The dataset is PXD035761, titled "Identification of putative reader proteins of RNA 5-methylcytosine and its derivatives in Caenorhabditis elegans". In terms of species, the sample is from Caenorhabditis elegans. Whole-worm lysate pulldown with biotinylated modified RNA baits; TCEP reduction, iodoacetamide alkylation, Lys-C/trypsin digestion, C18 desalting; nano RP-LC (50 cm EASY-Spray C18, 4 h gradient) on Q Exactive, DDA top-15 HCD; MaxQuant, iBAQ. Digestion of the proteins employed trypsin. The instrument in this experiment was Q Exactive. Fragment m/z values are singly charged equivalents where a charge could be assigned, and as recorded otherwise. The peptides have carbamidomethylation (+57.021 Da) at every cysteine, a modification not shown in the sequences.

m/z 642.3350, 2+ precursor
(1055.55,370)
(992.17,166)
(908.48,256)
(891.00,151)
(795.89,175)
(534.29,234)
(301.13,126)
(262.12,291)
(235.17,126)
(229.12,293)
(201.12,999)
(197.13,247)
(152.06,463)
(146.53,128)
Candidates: {"EVFNFLATAGSK": "very likely"}
Precursor mass error: -0.2 ppm
Explained intensity: 61%
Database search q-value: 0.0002
Marked peaks: 534.29 y6 | 908.48 y9 | 1055.55 y10 | 229.12 b2 | 201.12 a2 | 262.12 internal FN